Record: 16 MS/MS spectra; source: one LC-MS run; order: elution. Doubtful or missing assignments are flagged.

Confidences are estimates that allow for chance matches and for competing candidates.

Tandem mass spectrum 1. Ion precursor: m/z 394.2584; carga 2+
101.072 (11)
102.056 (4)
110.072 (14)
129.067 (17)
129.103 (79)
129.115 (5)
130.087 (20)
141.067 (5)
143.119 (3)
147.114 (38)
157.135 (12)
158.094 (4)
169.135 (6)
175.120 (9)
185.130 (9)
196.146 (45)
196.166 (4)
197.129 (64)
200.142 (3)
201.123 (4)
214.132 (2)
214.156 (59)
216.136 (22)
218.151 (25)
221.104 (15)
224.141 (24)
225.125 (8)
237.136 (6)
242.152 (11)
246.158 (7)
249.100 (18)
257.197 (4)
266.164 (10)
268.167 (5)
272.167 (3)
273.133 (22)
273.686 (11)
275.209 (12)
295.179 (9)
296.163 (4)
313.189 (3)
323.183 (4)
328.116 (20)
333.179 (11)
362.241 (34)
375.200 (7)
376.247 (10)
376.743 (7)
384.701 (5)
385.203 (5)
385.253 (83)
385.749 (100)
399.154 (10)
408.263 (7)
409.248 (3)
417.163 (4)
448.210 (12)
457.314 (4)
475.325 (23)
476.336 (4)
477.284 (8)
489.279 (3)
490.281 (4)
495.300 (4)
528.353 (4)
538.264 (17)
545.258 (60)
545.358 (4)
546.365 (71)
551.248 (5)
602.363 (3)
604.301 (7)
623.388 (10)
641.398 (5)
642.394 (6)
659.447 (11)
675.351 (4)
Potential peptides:
- QLALSKK 0.99
Annotation: y1 (147.114); y2 (275.209); y3 (362.241); y4 (475.325); y5 (546.365); y5^2 (273.686); y6 (659.447); b2 (242.152); b3 (313.189); b6 (641.398); y1-18 (129.103); y1-17 (130.087); y2-18 (257.197); y4-18 (457.314); y5-18 (528.353); b2-18 (224.141); b2-17 (225.125); b3-18 (295.179); b3-17 (296.163); b4-18 (408.263); b4-17 (409.248); b5-18 (495.300); b6-18 (623.388); a1 (101.072); a2 (214.156); parent-18^2 (385.253); parent-17^2 (385.749); internal LA-28 (157.135); internal LA (185.130); internal LS (201.123); internal SK (216.136)

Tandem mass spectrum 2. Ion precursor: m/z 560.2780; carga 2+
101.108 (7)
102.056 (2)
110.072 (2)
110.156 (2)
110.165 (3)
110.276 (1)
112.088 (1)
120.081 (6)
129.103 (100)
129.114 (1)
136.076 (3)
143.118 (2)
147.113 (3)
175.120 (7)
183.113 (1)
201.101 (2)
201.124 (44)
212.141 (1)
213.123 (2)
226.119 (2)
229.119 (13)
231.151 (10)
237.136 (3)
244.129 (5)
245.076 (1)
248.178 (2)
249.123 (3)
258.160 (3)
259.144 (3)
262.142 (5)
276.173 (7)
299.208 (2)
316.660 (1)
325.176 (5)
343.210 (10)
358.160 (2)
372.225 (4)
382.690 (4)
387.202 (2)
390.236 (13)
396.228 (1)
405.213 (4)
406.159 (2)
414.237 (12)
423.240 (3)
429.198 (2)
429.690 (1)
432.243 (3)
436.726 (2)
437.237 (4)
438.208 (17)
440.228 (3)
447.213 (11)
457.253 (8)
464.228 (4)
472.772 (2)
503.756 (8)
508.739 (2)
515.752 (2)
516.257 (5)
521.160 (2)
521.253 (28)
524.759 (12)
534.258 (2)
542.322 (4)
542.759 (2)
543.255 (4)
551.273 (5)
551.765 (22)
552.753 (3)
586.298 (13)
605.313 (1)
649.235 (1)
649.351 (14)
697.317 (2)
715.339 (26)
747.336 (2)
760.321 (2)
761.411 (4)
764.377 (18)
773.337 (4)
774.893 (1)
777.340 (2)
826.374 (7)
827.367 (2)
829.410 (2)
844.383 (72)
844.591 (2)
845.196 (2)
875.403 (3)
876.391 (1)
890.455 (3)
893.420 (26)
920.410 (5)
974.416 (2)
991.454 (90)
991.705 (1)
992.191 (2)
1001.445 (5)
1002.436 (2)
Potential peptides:
- KFEEENPRA 0.99
Annotation: y3 (343.210); y4 (457.253); y5 (586.298); y6 (715.339); y7 (844.383); y8 (991.454); b2 (276.173); b3 (405.213); b4 (534.258); b6 (777.340); b8^2 (515.752); y4-17 (440.228); y7-18 (826.374); y7-17 (827.367); y8-17 (974.416); b2-18 (258.160); b2-17 (259.144); b3-18 (387.202); b6-17 (760.321); a1 (101.108); a2 (248.178); parent-18^2 (551.273); parent-17^2 (551.765); internal FEE (406.159); immonium E (102.056); immonium R-17 (112.088); immonium F (120.081); immonium R (129.114)

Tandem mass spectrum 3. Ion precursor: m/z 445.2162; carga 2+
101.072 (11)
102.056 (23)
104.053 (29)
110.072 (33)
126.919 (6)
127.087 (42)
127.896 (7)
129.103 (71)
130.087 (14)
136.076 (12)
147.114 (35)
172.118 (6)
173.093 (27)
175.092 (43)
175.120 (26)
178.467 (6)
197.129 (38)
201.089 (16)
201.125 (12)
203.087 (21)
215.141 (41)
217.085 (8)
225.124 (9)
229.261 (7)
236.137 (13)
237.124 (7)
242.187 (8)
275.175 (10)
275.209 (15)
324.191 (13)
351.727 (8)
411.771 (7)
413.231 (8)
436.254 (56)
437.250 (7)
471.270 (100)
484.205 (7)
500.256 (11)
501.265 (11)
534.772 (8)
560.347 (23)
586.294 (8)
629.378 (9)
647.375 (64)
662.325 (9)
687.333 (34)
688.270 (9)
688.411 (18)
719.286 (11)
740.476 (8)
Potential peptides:
- AMTDPAQR 0.95
Annotation: y1 (175.120); y4 (471.270); y4^2 (236.137); y5 (586.294); y6 (687.333); b2 (203.087); a2 (175.092); immonium Q (101.072); immonium M (104.053)

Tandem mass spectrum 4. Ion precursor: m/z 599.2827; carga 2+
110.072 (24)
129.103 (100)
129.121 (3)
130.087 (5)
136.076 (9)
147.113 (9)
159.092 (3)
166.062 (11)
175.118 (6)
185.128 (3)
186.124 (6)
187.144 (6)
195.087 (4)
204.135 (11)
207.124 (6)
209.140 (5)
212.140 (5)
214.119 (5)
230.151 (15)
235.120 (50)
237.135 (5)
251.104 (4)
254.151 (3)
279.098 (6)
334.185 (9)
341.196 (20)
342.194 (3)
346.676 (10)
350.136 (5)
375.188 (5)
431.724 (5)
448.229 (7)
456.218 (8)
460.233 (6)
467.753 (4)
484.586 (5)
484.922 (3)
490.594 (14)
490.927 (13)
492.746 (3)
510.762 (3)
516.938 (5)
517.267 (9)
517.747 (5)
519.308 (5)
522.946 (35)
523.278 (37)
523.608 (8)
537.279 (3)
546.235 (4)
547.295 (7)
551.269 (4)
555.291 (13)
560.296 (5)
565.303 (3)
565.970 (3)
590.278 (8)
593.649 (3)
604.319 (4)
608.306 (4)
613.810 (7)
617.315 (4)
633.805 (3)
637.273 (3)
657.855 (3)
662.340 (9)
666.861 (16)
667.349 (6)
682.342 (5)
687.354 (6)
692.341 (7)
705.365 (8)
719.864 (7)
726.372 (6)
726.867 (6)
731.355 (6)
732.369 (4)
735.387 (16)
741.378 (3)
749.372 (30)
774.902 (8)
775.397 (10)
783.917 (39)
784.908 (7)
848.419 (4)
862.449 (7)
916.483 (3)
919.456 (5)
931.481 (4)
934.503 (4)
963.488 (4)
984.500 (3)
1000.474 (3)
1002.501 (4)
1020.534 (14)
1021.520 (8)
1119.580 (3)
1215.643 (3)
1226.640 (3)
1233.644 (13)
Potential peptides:
- YDAWKENGSK 0.90
Annotation: y1 (147.113); y6 (662.340); y7 (848.419); y8 (919.456); y8^2 (460.233); y9^2 (517.747); b2 (279.098); b3 (350.136); y1-18 (129.103); y1-17 (130.087); a2 (251.104); parent-18^2 (590.278); immonium Y (136.076); immonium W (159.092)
Probable second peptide in the scan: TKPHVNVGTIGHVDHGK (3+), giving y2 (204.135); y4 (456.218); y6 (692.341); y8 (862.449); b9 (934.503); y11 (1119.580)

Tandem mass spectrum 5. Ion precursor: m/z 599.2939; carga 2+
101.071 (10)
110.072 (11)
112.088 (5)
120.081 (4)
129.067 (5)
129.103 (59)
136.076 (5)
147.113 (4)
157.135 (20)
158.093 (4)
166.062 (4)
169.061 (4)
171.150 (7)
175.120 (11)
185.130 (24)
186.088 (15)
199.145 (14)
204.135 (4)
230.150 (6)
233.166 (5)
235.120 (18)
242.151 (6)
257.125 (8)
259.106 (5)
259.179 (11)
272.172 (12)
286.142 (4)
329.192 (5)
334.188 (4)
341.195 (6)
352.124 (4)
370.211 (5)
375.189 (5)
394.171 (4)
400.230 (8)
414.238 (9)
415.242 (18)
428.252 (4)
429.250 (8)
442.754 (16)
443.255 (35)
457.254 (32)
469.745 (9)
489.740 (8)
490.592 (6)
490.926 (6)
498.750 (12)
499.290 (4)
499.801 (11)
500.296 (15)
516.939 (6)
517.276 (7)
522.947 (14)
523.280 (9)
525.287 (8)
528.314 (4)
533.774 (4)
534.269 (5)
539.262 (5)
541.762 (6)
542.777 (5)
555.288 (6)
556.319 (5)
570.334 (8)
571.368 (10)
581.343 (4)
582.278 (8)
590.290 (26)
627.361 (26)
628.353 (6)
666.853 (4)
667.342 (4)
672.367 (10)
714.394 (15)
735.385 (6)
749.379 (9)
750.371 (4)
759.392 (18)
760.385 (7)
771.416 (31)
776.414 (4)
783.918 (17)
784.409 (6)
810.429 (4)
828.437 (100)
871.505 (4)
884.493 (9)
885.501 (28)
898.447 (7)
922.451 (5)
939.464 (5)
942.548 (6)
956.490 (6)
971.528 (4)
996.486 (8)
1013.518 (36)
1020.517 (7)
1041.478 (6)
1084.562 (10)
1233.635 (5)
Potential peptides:
- GSNYSFGRGPR 0.90
Annotation: y1 (175.120); y2 (272.172); y3 (329.192); y7 (776.414); y8 (939.464); b3 (259.106); y1-17 (158.093); y5-17 (525.287); y6-17 (672.367); y7-17 (759.392); y8-17 (922.451); parent-18^2 (590.290); immonium R-17 (112.088); immonium F (120.081); immonium Y (136.076)
Probable second peptide in the scan: LAGQGGSGLGGAPR (2+), giving b2 (185.130); b3 (242.151); b4 (370.211); y4 (400.230); y5 (457.254); y6 (570.334); y7 (627.361); y8 (714.394); y9 (771.416); y10 (828.437); y11 (956.490); y12 (1013.518)

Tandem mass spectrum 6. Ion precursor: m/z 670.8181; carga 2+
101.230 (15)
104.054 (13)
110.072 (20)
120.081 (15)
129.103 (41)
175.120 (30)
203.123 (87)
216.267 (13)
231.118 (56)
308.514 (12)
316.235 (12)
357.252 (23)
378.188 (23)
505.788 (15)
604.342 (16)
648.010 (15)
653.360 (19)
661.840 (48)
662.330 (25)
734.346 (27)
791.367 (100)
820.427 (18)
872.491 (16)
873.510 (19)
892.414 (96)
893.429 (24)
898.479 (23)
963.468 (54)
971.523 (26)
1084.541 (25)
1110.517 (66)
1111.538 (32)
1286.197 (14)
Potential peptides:
- MVFATGGNAETSR 0.99
Annotation: y1 (175.120); y7 (734.346); y8 (791.367); y9 (892.414); y10 (963.468); y11 (1110.517); b2 (231.118); b3 (378.188); a2 (203.123); immonium M (104.054); immonium F (120.081)

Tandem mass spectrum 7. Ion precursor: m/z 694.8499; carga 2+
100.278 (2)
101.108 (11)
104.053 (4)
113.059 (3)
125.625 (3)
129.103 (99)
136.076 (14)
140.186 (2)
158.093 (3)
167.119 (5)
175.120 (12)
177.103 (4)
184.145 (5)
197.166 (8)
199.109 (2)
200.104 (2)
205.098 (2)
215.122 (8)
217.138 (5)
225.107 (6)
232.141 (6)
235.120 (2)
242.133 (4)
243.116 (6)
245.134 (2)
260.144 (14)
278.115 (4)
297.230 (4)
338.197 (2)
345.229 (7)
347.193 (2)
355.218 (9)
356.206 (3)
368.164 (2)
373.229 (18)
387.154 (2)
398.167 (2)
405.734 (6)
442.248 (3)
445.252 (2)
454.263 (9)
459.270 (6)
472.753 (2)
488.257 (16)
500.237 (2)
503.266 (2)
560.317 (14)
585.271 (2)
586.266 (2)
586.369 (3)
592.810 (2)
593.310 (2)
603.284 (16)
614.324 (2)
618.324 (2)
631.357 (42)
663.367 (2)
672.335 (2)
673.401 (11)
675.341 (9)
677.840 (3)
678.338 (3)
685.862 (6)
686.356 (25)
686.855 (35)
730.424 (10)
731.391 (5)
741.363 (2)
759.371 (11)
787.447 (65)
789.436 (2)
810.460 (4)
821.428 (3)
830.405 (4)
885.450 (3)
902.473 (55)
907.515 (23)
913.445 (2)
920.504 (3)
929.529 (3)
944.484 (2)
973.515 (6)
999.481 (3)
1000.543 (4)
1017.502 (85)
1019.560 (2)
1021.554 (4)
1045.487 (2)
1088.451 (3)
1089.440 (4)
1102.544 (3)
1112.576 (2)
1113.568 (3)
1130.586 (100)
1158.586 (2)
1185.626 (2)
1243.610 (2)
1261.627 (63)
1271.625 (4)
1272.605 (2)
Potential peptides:
- AGASEANLGQDLSR 0.90
Annotation: y1 (175.120); y5 (618.324); y6 (675.341); y8 (902.473); y9 (973.515); y10 (1102.544); b3 (200.104); y1-17 (158.093); y8-17 (885.450); y12-17 (1243.610); b5-18 (398.167)
Probable second peptide in the scan: KMIDDGVATNLGR (2+), giving y2 (232.141); b2 (260.144); y3 (345.229); b3 (373.229); y4 (459.270); b4 (488.257); y5 (560.317); b5 (603.284); y6 (631.357); y7 (730.424); b7 (759.371); y8 (787.447); b8 (830.405); y10 (1017.502); y11 (1130.586); b11 (1158.586); y12 (1261.627)

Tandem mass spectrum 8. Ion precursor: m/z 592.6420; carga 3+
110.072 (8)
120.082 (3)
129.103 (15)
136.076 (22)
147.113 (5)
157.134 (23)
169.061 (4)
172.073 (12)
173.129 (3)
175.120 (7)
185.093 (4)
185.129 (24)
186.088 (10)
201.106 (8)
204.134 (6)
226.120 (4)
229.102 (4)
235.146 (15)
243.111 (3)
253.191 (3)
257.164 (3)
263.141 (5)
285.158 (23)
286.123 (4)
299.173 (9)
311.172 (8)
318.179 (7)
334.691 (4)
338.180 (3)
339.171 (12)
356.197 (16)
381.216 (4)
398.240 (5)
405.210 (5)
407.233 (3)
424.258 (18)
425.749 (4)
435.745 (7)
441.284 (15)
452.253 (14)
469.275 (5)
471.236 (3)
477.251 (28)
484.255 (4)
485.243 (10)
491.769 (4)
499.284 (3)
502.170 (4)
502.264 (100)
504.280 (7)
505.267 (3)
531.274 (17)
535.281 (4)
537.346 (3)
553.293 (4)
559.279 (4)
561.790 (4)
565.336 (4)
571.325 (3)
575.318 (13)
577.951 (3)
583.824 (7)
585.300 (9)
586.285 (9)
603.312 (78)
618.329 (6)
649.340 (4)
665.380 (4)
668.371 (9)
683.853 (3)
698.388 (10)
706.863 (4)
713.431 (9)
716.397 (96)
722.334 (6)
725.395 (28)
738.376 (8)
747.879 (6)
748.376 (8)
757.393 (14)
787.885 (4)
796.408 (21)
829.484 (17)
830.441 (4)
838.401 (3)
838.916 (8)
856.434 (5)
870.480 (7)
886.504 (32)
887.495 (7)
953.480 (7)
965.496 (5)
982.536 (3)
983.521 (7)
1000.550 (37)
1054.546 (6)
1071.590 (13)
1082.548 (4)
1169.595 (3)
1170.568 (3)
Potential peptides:
- VYTDKFGNLYAGKDGK 0.90
Annotation: y1 (147.113); y2 (204.134); y5 (504.280); y6 (575.318); y7 (738.376); y9 (965.496); y11 (1169.595); y11^2 (585.300); y12^2 (649.340); y13^2 (706.863); y14^2 (757.393); y15^2 (838.916); b2 (263.141); y1-18 (129.103); y14-18^2 (748.376); a2 (235.146); immonium F (120.082); immonium Y (136.076)
Probable second peptide in the scan: LANGLLTPSNGK (2+), giving b2 (185.129); b3 (299.173); y3 (318.179); y4 (405.210); b5 (469.275); y5 (502.264); y6 (603.312); y7 (716.397); y8 (829.484); y9 (886.504); y10 (1000.550)

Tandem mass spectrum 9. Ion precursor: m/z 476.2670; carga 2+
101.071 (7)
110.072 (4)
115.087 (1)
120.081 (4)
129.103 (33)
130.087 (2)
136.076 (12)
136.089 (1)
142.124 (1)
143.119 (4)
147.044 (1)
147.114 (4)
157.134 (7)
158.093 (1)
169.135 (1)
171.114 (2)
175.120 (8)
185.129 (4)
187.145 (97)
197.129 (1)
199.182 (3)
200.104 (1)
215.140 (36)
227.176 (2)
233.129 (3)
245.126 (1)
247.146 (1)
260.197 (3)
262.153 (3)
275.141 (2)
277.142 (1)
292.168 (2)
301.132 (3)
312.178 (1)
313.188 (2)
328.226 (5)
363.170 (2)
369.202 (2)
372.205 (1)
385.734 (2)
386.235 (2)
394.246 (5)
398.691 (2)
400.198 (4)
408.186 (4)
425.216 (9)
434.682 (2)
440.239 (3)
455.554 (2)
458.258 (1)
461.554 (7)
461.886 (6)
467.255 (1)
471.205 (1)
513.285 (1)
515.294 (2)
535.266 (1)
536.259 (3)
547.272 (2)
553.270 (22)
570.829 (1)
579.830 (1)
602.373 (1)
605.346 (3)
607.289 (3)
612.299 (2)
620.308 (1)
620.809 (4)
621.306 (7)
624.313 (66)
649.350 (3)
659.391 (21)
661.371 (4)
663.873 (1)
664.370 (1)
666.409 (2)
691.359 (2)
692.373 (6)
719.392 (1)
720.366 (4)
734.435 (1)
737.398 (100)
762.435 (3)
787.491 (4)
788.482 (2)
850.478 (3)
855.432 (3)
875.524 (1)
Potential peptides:
- TLLAQYSR 0.99
Annotation: y1 (175.120); y2 (262.153); y3 (425.216); y4 (553.270); y4^2 (277.142); y5 (624.313); y6 (737.398); y6^2 (369.202); y7 (850.478); b2 (215.140); b3 (328.226); y1-17 (158.093); y2-17 (245.126); y3-17 (408.186); y4-18 (535.266); y5-17 (607.289); y6-18 (719.392); y6-17 (720.366); b2-18 (197.129); a2 (187.145); internal LA-28 (157.134); internal LA (185.129); internal LL-28 (199.182); internal AQ (200.104); internal LL (227.176); internal LAQ (313.188); internal AQY (363.170); immonium Q (101.071); immonium Y (136.076)
Probable second peptide in the scan: YKGGWVLK (2+), giving y1 (147.114); y2 (260.197); b2 (292.168); y5 (602.373); y6 (659.391); b6 (691.359); y7 (787.491)

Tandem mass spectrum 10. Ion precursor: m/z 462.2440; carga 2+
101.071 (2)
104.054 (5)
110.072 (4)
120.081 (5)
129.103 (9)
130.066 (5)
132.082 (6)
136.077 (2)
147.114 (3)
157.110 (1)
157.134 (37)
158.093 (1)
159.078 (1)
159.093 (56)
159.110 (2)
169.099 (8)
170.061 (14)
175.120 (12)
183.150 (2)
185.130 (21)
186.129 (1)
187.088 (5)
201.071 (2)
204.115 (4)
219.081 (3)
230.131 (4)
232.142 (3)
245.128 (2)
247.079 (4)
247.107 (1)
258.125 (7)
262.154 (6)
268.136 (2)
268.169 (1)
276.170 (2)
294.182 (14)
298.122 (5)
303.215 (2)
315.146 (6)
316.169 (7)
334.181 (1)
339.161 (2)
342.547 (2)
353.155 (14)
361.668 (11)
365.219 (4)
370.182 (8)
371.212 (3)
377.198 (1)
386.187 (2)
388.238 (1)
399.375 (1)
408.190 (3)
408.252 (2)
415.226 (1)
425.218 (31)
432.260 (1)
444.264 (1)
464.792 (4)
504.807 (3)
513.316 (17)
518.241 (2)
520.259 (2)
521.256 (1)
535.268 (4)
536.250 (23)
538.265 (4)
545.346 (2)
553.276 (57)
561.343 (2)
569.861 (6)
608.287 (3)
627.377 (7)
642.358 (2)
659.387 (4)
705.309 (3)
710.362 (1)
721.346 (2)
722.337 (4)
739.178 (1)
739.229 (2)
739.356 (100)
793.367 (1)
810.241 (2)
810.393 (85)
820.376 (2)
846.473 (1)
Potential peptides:
- IAWQYSR 0.99
Annotation: y1 (175.120); y2 (262.154); y3 (425.218); y4 (553.276); y5 (739.356); y5^2 (370.182); y6 (810.393); b2 (185.130); b3 (371.212); y1-18 (157.110); y1-17 (158.093); y2-17 (245.128); y3-17 (408.190); y4-18 (535.268); y4-17 (536.250); y4-18^2 (268.136); y5-18 (721.346); y5-17 (722.337); y5-17^2 (361.668); y6-17 (793.367); a2 (157.134); internal AW-28 (230.131); internal AW (258.125); internal WQ (315.146); internal AWQ (386.187); immonium Q (101.071); immonium Y (136.077); immonium W (159.093)
Probable second peptide in the scan: HGETLWNLEKR (3+), giving y2 (303.215); y3 (432.260); b5 (538.265); y4 (545.346); y5 (659.387)

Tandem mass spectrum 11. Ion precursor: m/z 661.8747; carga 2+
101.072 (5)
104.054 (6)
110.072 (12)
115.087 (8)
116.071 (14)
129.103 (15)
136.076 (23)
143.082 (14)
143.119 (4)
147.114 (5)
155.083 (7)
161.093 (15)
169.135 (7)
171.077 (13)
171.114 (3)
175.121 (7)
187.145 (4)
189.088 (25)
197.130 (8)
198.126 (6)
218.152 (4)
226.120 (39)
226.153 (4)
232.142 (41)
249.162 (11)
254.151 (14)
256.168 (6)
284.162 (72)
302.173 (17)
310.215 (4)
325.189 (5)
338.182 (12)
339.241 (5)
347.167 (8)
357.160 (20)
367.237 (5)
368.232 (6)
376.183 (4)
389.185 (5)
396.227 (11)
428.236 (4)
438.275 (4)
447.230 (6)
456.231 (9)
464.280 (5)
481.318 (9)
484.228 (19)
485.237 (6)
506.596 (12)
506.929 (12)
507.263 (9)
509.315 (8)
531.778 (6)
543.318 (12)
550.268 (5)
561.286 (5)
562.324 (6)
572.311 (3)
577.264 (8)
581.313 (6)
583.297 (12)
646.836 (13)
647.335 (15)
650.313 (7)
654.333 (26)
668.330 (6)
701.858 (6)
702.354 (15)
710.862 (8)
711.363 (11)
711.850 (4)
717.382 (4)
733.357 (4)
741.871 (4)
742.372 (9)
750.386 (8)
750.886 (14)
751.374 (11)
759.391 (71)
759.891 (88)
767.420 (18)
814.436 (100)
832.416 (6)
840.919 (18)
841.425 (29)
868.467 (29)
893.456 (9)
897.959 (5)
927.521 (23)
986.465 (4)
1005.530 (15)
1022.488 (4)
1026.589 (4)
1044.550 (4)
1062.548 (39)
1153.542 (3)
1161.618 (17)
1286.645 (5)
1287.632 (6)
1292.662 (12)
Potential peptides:
- AAGPVLPSSPALDK 0.90
Annotation: y1 (147.114); y5 (543.318); y7 (717.382); y8 (814.436); y9 (927.521); y10 (1026.589); y11^2 (562.324); b2 (143.082); b5 (396.227); b6 (509.315); y1-18 (129.103); a2 (115.087); a5 (368.232); a6 (481.318)
Probable second peptide in the scan: STIYPQMVGHTIAVHDGR (3+), giving y1 (175.121); b2 (189.088); y2 (232.142); b3 (302.173); y3 (347.167); y4 (484.228); y5 (583.297); y6 (654.333); y7 (767.420); y8 (868.467); y9 (1005.530); y10 (1062.548); y11 (1161.618); y12 (1292.662)

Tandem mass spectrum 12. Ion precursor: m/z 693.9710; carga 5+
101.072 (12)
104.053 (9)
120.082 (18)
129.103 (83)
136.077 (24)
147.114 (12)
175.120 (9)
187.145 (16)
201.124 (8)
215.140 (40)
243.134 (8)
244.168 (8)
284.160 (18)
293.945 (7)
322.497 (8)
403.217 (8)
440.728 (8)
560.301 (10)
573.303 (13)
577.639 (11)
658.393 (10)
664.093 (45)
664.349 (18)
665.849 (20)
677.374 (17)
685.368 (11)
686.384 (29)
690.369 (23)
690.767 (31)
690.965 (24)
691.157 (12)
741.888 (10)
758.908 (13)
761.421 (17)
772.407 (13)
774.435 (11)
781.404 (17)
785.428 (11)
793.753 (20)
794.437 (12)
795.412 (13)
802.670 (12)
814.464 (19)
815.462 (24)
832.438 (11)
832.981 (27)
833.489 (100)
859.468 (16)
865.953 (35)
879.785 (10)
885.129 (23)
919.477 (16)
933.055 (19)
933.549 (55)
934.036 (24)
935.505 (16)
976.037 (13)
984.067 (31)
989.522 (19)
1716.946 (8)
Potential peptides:
- SRTEVIKPEEALYLFQKTEDEEKAEELLK 0.90
Annotation: y1 (147.114); y3^2 (187.145); y13^2 (781.404); b5 (573.303); b6 (686.384); b12^2 (677.374); b13^2 (758.908); y1-18 (129.103); y13-18^2 (772.407); a6 (658.393); parent-18^5 (690.369); immonium Q (101.072); immonium F (120.082); immonium Y (136.077)

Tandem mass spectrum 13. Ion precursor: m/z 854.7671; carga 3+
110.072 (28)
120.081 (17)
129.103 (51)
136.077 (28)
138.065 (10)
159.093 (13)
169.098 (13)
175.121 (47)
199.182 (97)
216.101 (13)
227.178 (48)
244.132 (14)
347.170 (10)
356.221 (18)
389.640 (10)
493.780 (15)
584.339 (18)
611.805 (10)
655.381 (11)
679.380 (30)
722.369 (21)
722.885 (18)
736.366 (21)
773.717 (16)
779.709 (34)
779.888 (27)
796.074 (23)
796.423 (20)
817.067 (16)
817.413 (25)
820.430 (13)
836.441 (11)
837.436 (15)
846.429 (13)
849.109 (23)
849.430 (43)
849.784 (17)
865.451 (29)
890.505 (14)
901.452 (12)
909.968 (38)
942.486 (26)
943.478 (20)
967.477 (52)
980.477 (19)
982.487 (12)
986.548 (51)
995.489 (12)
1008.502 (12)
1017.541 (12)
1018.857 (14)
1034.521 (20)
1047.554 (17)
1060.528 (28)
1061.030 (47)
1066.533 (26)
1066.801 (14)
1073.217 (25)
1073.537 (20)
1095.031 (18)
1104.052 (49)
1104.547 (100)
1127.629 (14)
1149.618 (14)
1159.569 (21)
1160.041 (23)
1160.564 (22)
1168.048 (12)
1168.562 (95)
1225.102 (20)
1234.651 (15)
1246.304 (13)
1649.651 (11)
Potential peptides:
- LLESWDFLDRHGIDADLIYDR 0.99
Annotation: y1 (175.121); y5 (679.380); y7 (865.451); y8 (980.477); y12^2 (722.369); y13^2 (779.888); y14^2 (836.441); y15^2 (909.968); y16^2 (967.477); y17^2 (1060.528); y18^2 (1104.052); y18^3 (736.366); y19^2 (1168.562); y20^2 (1225.102); y20^3 (817.067); b2 (227.178); b3 (356.221); b14^2 (849.430); y15-17^2 (901.452); y18-18^2 (1095.031); y19-18^2 (1159.569); y19-17^2 (1160.041); a2 (199.182); parent-17^3 (849.109); immonium H (110.072); immonium F (120.081); immonium Y (136.077); immonium W (159.093); y17^2 M+1 (1061.030); y18^2 M+1 (1104.547)

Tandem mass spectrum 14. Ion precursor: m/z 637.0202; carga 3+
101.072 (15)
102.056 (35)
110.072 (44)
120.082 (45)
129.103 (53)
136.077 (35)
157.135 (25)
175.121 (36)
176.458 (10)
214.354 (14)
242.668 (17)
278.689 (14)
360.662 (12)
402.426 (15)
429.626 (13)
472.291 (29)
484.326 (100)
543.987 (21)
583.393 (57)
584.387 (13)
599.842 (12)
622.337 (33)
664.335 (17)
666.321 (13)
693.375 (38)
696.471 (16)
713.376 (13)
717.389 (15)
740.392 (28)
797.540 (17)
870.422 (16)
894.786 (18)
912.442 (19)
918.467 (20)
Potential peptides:
- FGPYGGAYVAETLVPVLR 0.90
Annotation: y1 (175.121); y4 (484.326); y4^2 (242.668); y5 (583.393); y6 (696.471); y7 (797.540); b9 (912.442); immonium E (102.056); immonium F (120.082); immonium Y (136.077)

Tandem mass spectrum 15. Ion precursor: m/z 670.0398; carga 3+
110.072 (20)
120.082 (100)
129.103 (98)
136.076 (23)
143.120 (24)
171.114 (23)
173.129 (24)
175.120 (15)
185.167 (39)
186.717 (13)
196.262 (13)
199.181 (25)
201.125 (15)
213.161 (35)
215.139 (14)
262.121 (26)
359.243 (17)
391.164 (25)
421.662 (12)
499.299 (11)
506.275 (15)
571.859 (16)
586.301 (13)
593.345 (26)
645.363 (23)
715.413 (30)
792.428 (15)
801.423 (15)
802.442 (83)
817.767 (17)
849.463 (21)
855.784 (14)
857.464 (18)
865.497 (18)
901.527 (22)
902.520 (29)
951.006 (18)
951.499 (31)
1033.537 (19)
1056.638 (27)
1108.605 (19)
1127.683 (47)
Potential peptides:
- FNEFITNKLVSGALDALR 0.90
Annotation: y1 (175.120); y3 (359.243); y7 (715.413); y8 (802.442); y9 (901.527); y11^2 (571.859); b2 (262.121); b3 (391.164); y10-17^2 (499.299); y16-17^2 (865.497); immonium F (120.082)

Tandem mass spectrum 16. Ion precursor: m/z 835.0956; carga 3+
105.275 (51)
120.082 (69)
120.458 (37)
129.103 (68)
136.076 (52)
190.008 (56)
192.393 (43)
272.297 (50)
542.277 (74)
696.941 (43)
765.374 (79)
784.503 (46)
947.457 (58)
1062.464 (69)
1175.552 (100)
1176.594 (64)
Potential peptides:
- TDKVGFIGGVPGTVIDEFEYGFR 0.60
Annotation: y4 (542.277); y8 (1062.464); y9 (1175.552); y13^2 (765.374); immonium F (120.082); immonium Y (136.076)

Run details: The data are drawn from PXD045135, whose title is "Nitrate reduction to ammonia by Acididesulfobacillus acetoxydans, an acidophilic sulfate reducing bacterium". The sample derives from Acididesulfobacillus acetoxydans. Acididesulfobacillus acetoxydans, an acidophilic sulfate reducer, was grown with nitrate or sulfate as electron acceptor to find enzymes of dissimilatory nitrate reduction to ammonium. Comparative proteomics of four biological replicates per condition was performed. Sample details: strain: DSM 29876; material: cells; medium: anoxic basal medium with glycerol and yeast extract; time: mid-exponential phase; treatment: nitrate as electron acceptor (20 mM nitrate). The proteins underwent trypsin digestion. For these measurements the instrument was Orbitrap Exploris 480 and fragmentation was done by HCD.